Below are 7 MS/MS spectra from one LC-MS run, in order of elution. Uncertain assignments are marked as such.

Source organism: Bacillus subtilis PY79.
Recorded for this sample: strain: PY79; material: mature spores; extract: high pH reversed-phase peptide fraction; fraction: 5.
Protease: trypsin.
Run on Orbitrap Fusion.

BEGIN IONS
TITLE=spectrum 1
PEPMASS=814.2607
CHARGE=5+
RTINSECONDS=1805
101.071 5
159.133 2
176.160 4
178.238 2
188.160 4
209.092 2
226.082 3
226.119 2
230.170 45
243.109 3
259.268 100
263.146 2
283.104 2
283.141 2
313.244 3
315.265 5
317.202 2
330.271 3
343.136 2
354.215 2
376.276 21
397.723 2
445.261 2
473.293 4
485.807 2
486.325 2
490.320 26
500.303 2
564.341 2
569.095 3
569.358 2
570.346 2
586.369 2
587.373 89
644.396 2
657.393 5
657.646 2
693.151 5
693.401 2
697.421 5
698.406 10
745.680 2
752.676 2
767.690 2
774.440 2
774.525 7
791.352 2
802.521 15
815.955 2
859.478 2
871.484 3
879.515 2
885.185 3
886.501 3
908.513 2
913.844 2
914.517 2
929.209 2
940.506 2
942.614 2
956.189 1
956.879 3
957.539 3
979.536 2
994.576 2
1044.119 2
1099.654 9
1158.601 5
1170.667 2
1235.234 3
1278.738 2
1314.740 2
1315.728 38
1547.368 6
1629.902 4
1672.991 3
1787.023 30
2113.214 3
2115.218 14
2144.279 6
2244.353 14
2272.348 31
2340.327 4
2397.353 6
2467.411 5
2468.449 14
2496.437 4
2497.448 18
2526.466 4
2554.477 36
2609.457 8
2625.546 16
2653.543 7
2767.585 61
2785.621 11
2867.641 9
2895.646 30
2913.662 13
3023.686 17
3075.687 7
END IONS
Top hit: (+229.16)-SQK(+229.16)PAETNK(+229.16)N(+0.98)K(+229.16)QPQGVNQQSAGNQPNK(+229.16) [0.50]; or (+229.16)-SQK(+229.16)PAETN(+0.98)K(+229.16)NK(+229.16)QPQGVNQQSAGNQPNK(+229.16) [0.50]
The fragments leave the site open.
Peak labels, assuming the first: y1 at 376.276 | y2 at 490.320 | y3 at 587.373 | y6 at 886.501 | y7 at 957.539 | b1 at 317.202 | b2 at 445.261 | b3 at 802.521 | b5++ at 485.807 | b6 at 1099.654 | b8 at 1314.740 | b10 at 1787.023 | b11 at 2144.279 | b12 at 2272.348 | b14 at 2497.448 | b15 at 2554.477 | b16 at 2653.543 | b16+++ at 885.185 | b17 at 2767.585 | b18 at 2895.646 | b19 at 3023.686 | y2-NH3 at 473.293 | y3-H2O at 569.358 | y3-NH3 at 570.346 | y4-H2O at 697.421 | y4-NH3 at 698.406 | y7-NH3 at 940.506 | b20-NH3++ at 1547.368 | a3 at 774.525 | a12 at 2244.353 | a15 at 2526.466 | a16 at 2625.546 | a18 at 2867.641 | internal QP at 226.119 | internal NQ at 243.109 | internal PQG at 283.141 | internal QK(+229.16) at 486.325 | Imm-Q at 101.071 | tag ion at 230.170

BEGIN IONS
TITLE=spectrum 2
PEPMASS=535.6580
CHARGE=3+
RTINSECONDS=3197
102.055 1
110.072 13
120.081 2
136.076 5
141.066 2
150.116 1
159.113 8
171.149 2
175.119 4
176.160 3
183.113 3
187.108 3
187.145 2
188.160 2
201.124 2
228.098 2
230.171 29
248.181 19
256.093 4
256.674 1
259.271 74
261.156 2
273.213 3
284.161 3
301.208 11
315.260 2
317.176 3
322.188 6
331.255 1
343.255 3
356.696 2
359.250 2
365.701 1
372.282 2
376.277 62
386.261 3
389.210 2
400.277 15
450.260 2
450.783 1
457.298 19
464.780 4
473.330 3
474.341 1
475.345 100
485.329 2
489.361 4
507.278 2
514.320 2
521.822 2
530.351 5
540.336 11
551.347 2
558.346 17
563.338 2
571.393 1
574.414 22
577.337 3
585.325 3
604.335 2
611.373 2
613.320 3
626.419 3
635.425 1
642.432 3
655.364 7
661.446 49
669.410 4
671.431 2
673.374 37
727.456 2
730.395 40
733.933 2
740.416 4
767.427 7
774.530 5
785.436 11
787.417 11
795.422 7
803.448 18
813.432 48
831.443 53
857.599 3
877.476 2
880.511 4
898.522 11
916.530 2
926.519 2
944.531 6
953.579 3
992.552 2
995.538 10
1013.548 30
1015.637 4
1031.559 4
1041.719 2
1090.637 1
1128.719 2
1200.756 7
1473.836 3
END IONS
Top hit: (+229.16)-AVGTN(+0.98)GTLSVVK(+229.16) [0.99]
Mods: a TMT 6/10/11-plex tag on the N-terminus, deamidation on N5 and a TMT 6/10/11-plex tag on K12; Mass error: -1.8 ppm
Peak labels: y1 at 376.277 | y2 at 475.345 | y3 at 574.414 | y4 at 661.446 | y5 at 774.530 | b1 at 301.208 | b2 at 400.277 | b3 at 457.298 | b4 at 558.346 | b5 at 673.374 | b6 at 730.395 | b7 at 831.443 | b8 at 944.531 | b9 at 1031.559 | y1-NH3 at 359.250 | b4-H2O at 540.336 | b5-H2O at 655.364 | b7-H2O at 813.432 | b8-H2O at 926.519 | b9-H2O at 1013.548 | a1 at 273.213 | a2 at 372.282 | a4 at 530.351 | a7 at 803.448 | a8 at 916.530 | internal SV-CO at 159.113 | internal LS-H2O at 183.113 | internal SV at 187.108 | internal LS at 201.124 | tag ion at 230.171

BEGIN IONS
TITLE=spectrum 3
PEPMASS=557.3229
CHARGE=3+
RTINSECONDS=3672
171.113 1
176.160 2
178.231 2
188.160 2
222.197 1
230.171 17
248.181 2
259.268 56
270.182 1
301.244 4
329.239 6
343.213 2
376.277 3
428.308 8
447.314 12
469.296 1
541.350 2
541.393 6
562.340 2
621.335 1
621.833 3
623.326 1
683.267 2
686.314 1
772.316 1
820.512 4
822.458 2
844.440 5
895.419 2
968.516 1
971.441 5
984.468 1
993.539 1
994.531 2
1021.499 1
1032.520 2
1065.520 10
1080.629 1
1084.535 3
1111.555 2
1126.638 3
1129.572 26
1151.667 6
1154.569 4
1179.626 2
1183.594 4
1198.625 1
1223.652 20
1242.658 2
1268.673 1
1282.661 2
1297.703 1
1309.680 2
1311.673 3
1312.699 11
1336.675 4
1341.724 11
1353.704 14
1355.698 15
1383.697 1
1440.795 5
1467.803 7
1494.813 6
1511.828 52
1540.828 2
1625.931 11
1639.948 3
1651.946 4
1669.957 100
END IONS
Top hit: (+229.16)-VVIPSTPYDAK(+229.16) with a sodium ion in place of a proton (+21.982 Da); the site is not settled [0.90]
Peak labels: y1 at 376.277 | y2 at 447.314 | y5 at 844.440 | y7 at 1032.520 | y8 at 1129.572 | y9 at 1242.658 | y9++ at 621.833 | y10 at 1341.724 | b1 at 329.239 | b2 at 428.308 | b3 at 541.393 | b9 at 1223.652 | y8-H2O at 1111.555 | a1 at 301.244 | precursor at 1669.957 | internal PSTPYD(+21.98) at 683.267 | tag ion at 230.171

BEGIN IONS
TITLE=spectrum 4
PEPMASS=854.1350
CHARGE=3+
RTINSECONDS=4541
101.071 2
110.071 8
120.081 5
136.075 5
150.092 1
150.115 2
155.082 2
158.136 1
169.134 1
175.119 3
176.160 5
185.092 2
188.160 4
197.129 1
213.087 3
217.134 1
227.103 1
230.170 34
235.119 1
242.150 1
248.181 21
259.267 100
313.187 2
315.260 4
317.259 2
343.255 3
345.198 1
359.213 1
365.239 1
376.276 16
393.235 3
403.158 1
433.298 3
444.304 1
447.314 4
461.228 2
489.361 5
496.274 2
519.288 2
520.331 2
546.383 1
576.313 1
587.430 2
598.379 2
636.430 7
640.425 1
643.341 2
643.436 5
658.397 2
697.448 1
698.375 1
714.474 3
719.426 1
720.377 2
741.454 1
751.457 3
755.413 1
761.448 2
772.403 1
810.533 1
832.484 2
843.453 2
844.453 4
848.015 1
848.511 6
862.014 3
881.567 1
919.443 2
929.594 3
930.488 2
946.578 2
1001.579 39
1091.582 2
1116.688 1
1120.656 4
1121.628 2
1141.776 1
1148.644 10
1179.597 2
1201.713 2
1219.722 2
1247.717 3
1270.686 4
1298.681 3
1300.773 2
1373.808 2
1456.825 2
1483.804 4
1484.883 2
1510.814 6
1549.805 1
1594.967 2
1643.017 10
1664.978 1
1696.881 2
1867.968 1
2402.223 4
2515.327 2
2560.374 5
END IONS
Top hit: (+229.16)-K(+229.16)QGNDFVFDNSPDFLK(+229.16) isolated at M+2 [0.98]
Mods: a TMT 6/10/11-plex tag on the N-terminus, a TMT 6/10/11-plex tag on K1 and a TMT 6/10/11-plex tag on K16
Peak labels: y1 at 376.276 | y2 at 489.361 | y3 at 636.430 | y4 at 751.457 | y5 at 848.511 | b1 at 587.430 | b5 at 1001.579 | b6 at 1148.644 | b7 at 1247.717 | b9++ at 755.413 | a6 at 1120.656 | a7 at 1219.722 | Imm-Q at 101.071 | Imm-F at 120.081 | tag ion at 230.170

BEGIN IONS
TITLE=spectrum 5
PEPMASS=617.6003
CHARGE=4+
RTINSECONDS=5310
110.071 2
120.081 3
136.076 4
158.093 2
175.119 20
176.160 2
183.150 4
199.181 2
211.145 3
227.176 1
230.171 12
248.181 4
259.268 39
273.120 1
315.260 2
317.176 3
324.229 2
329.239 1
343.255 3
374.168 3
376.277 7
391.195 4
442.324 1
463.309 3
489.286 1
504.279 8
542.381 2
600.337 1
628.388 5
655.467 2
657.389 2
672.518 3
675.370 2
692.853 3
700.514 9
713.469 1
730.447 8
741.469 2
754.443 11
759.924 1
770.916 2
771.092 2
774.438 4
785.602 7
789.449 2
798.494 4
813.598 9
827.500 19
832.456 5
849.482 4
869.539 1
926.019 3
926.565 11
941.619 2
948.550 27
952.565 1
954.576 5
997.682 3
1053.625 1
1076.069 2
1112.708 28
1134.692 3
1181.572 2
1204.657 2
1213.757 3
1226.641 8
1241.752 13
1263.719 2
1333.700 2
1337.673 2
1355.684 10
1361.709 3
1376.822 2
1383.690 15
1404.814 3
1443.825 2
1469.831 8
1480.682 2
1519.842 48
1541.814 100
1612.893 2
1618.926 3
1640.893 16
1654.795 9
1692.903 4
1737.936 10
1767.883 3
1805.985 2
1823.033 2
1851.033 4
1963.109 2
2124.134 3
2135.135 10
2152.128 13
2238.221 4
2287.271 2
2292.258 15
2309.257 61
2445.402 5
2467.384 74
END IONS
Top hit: (+229.16)-LK(+229.16)LPSDEYDVPLLITDR + a sodium ion in place of a proton (+21.982 Da) (site open) [0.90]
Peak labels: y1 at 175.119 | y3 at 391.195 | y4 at 504.279 | y6 at 730.447 | y7 at 827.500 | y8 at 926.565 | y10 at 1226.641 | y11 at 1355.684 | y14 at 1654.795 | y15 at 1767.883 | b1 at 343.255 | b2 at 700.514 | b3 at 813.598 | b5 at 997.682 | b6 at 1112.708 | b7 at 1241.752 | b8 at 1404.814 | b9 at 1541.814 | b10 at 1640.893 | b11 at 1737.936 | b12 at 1851.033 | b12++ at 926.019 | y1-NH3 at 158.093 | y2-NH3 at 273.120 | y3-NH3 at 374.168 | y5-NH3 at 600.337 | y11-H2O at 1337.673 | a1 at 315.260 | a2 at 672.518 | a3 at 785.602 | a7 at 1213.757 | a8 at 1376.822 | a10 at 1612.893 | a12 at 1823.033 | precursor at 2467.384 | internal LP-CO at 183.150 | internal LL-CO at 199.181 | internal LP at 211.145 | internal LL at 227.176 | internal PLL at 324.229 | Imm-Y at 136.076 | tag ion at 230.171

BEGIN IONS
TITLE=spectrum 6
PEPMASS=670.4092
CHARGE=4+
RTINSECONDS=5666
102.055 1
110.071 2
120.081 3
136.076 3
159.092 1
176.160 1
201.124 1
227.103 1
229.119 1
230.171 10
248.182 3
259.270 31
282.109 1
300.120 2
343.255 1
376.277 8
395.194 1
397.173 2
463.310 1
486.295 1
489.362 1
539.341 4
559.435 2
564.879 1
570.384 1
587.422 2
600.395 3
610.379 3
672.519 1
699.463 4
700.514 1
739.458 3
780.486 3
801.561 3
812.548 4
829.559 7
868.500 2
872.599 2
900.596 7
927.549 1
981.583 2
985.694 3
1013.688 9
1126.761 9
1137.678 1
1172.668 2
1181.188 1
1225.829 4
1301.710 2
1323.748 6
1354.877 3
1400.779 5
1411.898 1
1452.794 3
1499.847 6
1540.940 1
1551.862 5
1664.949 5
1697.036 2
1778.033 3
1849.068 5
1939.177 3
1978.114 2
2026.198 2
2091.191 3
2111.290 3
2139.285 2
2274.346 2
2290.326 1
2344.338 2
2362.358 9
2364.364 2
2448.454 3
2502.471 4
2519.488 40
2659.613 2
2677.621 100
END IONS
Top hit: (+229.16)-K(+229.16)LEALLVEGERIESIYK(+229.16) isolated at M+1 [0.99]
Mods: a TMT 6/10/11-plex tag on the N-terminus, a TMT 6/10/11-plex tag on K1 and a TMT 6/10/11-plex tag on K17
Peak labels: y1 at 376.277 | y2 at 539.341 | y4 at 739.458 | y5 at 868.500 | y6 at 981.583 | y7 at 1137.678 | y9 at 1323.748 | y10 at 1452.794 | y11 at 1551.862 | y12 at 1664.949 | y13 at 1778.033 | y14 at 1849.068 | y15 at 1978.114 | y16 at 2091.191 | b2 at 700.514 | b3 at 829.559 | b4 at 900.596 | b5 at 1013.688 | b6 at 1126.761 | b7 at 1225.829 | b8 at 1354.877 | b9 at 1411.898 | b10 at 1540.940 | b11 at 1697.036 | b13 at 1939.177 | b14 at 2026.198 | b15 at 2139.285 | a1 at 559.435 | a2 at 672.519 | a3 at 801.561 | a4 at 872.599 | a15 at 2111.290 | precursor at 2677.621 | Imm-E at 102.055 | Imm-Y at 136.076 | tag ion at 230.171

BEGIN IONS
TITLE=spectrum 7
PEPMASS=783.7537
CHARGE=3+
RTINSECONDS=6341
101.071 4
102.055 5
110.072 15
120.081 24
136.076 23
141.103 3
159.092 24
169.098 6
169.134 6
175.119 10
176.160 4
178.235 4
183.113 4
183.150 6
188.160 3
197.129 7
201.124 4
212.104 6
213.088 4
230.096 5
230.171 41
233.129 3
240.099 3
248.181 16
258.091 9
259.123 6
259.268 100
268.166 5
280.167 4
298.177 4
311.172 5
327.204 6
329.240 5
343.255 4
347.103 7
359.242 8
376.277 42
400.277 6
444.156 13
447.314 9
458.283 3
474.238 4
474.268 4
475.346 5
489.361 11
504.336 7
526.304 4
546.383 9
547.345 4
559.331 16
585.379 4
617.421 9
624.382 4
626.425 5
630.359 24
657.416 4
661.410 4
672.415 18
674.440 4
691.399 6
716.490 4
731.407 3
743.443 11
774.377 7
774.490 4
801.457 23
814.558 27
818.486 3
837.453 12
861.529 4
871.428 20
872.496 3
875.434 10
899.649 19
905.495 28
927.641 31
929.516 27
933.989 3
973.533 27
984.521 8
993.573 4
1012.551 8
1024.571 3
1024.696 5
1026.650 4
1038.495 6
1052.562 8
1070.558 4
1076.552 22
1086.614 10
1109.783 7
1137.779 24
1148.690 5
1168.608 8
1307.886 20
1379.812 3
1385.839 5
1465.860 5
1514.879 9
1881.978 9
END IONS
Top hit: (+229.16)-LSELEQM(+15.99)WLTELPAVTSR isolated at M+1 [0.99]
Mods: a TMT 6/10/11-plex tag on the N-terminus and oxidation on M7
Peak labels: y1 at 175.119 | y6 at 630.359 | y7 at 743.443 | y9 at 973.533 | y10 at 1086.614 | b1 at 343.255 | b3 at 559.331 | b4 at 672.415 | b5 at 801.457 | b6 at 929.516 | b7 at 1076.552 | b7-CH4SO at 1012.551 | internal PAV at 268.166 | Imm-Q at 101.071 | Imm-E at 102.055 | Imm-W at 159.092 | tag ion at 230.171